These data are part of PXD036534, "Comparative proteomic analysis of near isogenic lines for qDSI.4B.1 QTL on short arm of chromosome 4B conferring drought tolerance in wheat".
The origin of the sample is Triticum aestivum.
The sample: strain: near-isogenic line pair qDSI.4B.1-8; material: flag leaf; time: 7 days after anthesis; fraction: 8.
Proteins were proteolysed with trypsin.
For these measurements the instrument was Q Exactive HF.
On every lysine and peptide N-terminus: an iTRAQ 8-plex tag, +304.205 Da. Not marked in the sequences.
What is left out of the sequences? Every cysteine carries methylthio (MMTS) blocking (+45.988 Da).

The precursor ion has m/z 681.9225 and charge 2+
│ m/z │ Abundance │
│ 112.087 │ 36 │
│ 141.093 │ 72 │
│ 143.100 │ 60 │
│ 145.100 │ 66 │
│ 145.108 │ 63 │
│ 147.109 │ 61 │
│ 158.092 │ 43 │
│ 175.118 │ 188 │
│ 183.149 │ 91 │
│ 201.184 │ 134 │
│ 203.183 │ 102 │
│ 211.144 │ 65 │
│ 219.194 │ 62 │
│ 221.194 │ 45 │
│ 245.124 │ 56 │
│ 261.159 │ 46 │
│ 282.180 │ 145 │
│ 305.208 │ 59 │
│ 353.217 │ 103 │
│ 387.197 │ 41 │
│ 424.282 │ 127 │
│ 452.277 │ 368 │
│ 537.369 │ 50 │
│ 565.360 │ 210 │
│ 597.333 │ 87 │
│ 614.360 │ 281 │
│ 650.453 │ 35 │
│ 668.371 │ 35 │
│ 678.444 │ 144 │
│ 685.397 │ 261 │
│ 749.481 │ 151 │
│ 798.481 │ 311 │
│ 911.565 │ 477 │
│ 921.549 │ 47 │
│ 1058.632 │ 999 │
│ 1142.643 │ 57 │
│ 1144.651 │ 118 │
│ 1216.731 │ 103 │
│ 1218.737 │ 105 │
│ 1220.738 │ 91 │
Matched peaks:
ion	m/z
y1 +R	175.118
y6	614.360
y7 +A	685.397
y8 +L	798.481
y9 +L	911.565
b1 +F	452.277
b2 +L	565.360
b3 +L	678.444
b4 +A	749.481
y1-NH3	158.092
y2-NH3	245.124
y4-NH3	387.197
y6-NH3	597.333
y7-NH3	668.371
a1	424.282
a2	537.369
a3	650.453
int. PI-CO	183.149
int. PI	211.144
int. LAP	282.180
int. APIA	353.217
imm(R-NH3)	112.087
First choice: FLLAPIAASR
Confidence: 99%
Chemical formula: C57[13C]7H107N16[15N]O15 | Precursor error: -2.4 ppm | Bond coverage: 5 of 9